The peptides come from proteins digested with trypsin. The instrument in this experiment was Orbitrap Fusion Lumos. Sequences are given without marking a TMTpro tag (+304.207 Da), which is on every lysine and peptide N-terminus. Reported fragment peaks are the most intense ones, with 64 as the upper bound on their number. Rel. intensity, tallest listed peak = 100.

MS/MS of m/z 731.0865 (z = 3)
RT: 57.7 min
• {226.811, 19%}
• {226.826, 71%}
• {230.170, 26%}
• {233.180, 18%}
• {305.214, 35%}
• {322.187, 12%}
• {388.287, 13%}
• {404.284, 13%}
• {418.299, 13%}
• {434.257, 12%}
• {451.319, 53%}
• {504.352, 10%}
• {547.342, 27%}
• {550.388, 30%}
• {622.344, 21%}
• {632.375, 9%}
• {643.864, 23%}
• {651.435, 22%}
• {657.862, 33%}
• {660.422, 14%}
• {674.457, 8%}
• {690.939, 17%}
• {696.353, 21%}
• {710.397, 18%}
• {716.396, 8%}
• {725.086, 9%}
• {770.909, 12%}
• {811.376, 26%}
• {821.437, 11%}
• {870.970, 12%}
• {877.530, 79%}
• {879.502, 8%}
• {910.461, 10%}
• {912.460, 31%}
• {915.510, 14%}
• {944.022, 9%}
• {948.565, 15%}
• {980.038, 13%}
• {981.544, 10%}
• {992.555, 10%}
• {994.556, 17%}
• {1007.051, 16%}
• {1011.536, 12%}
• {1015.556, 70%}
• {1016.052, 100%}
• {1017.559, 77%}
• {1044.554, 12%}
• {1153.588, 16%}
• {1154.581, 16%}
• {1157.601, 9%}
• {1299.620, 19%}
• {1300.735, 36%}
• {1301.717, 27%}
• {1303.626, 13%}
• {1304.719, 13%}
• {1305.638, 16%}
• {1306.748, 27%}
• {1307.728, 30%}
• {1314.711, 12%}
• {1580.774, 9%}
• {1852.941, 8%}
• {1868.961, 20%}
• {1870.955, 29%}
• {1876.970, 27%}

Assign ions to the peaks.
tag ion 305.214
b1 434.257
y1 451.319
y2 550.388
b5 2+ 622.344
y3 651.435
b6 2+ 657.862
y7 2+ 690.939
b3 696.353
precursor-H2O 3+ 725.086
b8 2+ 770.909
b4 811.376
b9 2+ 821.437
b10 2+ 870.970
y5 877.530
y10 2+ 879.502
y6 948.565
b6 1314.711

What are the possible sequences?
- T[+27.9949]FDDKAPETVK (0.90)

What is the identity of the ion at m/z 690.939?
m/z 690.939 is assigned as y7 2+, that is, the last 7 residues (KAPETVK), charge 2+.

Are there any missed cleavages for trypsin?
1, located after K5.

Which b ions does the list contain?
b1, b3, b4, b5, b6, b8, b9 and b10.

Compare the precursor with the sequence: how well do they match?
The calculated m/z equals 731.0857; accordingly, the error equals +1.0 ppm.